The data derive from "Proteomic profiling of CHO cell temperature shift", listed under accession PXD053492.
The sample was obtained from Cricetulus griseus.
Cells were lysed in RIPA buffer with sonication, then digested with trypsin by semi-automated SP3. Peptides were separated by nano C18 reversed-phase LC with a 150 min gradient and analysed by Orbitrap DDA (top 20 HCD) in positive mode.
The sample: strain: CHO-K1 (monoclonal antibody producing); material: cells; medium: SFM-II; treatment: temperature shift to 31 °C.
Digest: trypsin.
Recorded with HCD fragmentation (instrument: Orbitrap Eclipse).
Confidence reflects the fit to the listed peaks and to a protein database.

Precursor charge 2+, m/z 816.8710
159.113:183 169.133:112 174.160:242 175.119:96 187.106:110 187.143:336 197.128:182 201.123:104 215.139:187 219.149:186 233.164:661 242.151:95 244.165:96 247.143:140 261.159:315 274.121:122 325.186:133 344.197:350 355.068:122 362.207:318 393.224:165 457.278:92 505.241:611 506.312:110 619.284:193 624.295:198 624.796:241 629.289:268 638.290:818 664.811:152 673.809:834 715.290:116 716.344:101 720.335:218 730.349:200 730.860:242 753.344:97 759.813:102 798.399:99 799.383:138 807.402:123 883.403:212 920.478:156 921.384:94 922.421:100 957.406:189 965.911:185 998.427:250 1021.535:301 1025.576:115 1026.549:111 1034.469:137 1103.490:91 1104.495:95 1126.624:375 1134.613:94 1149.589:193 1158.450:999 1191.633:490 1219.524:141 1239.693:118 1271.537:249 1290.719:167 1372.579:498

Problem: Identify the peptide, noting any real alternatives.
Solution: FITIC(cam)DYTNPC(cam)TK (0.99)

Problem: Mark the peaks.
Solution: y4 = 505.241; y5 = 619.284; y6 = 720.335; y7 = 883.403; y8 = 998.427; y9 = 1158.450; y10 = 1271.537; y11 = 1372.579; b2 = 261.159; b3 = 362.207; b3-H2O = 344.197; b4-H2O = 457.278; a2 = 233.164

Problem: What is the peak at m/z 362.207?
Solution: m/z 362.207 corresponds to b3, i.e. the first 3 residues (FIT), charge 1+.